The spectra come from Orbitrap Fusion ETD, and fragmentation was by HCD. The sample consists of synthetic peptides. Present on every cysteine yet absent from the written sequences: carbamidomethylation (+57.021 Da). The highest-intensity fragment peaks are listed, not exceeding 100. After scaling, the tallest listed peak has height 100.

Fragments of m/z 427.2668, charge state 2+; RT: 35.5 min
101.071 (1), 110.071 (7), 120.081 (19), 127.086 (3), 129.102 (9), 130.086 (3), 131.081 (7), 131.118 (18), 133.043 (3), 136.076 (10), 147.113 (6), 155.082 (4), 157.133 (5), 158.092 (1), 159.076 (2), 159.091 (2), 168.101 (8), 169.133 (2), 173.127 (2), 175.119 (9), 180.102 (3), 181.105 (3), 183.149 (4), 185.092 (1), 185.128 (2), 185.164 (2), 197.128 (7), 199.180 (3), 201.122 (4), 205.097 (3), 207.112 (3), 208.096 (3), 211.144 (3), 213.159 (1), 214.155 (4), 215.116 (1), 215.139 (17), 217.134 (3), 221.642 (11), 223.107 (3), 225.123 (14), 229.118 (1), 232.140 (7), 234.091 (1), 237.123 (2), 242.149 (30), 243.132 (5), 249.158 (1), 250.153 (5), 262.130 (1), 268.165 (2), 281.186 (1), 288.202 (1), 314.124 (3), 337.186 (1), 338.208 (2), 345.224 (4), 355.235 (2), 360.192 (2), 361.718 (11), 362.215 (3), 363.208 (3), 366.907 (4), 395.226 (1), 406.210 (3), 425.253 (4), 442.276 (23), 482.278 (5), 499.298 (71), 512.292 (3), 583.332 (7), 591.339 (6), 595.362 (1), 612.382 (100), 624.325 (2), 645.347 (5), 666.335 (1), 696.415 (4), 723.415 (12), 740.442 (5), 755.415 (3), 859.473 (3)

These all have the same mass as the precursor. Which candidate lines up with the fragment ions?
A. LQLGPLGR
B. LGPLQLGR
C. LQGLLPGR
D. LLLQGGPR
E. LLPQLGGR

A, peptide LQLGPLGR. A count of matched b and y ions gives 11 for A, 5 for B, 7 for C, 2 for D and 3 for E.

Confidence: high, 99%
Peak identities: Q immonium at 101.071, int GP-CO at 127.086, int GP at 155.082, y1-NH3 at 158.092, y1 at 175.119, int PL-CO at 183.149, int PL at 211.144, a2 at 214.155, y2-NH3 at 215.116, y4^2 at 221.642, b2-NH3 at 225.123, y2 at 232.140, b2 at 242.149, y5^2 at 250.153, int LGP at 268.165, b3-NH3 at 338.208, y3 at 345.224, b3 at 355.235, y7-NH3^2 at 362.215, b4-NH3 at 395.226, y4-NH3 at 425.253, y4 at 442.276, y5 at 499.298, y6 at 612.382, y7-NH3 at 723.415, y7 at 740.442